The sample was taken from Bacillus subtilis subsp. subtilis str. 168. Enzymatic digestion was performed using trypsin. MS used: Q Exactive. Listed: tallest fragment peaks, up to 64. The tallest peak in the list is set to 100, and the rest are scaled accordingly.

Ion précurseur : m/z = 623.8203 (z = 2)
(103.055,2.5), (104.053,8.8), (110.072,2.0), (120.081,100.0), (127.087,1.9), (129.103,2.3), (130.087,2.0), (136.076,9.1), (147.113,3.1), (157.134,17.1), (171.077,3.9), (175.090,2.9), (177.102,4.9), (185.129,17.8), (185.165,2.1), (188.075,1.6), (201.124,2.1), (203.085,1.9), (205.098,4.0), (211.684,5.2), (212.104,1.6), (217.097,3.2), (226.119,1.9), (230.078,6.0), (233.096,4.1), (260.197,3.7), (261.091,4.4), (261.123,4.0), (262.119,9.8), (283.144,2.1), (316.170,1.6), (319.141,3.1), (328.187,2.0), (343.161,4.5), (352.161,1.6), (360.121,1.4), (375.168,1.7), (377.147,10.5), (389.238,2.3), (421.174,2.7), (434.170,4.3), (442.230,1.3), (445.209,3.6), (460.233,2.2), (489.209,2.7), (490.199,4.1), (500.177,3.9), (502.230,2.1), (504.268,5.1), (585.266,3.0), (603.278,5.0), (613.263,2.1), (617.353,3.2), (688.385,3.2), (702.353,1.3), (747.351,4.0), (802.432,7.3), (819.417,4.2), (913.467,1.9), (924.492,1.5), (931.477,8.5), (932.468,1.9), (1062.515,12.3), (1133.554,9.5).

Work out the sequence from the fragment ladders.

The precursor ion at m/z 623.8203 carries charge 2+, so its neutral mass is 1245.626 Da.

y series, read from the C-terminus, starting from water plus a proton (19.018):
y1 147.113: +128.095 = K
y2 260.197: +113.084 = L/I
y3 389.238: +129.041 = E
y4 504.268: +115.030 = D
y5 617.353: +113.085 = L/I
y6 688.385: +71.032 = A
y7 802.432: +114.047 = N
y8 931.477: +129.045 = E
y9 1062.515: +131.038 = M
y10 1133.554: +71.039 = A
Gap from the last y ion to MH+: 113.08 = L/I

The b ladder begins at 1.007 (a proton) and is read from the N-terminus:
b2 185.129: +184.122 = a mass that would fit A + L/I
b3 316.170: +131.041 = M
b4 445.209: +129.039 = E

It matches IAMENAIDELK, which is 1245.627 Da by calculation. These steps cannot tell L from I.

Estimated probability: 99%
Ions assigned: [(104.053, "imm M"), (129.103, "y1-H2O"), (130.087, "y1-NH3"), (147.113, "y1"), (157.134, "a2"), (185.129, "b2"), (260.197, "y2"), (316.170, "b3"), (389.238, "y3"), (445.209, "b4"), (504.268, "y4"), (613.263, "b6-NH3"), (617.353, "y5"), (688.385, "y6"), (802.432, "y7"), (913.467, "y8-H2O"), (931.477, "y8"), (1062.515, "y9"), (1133.554, "y10")]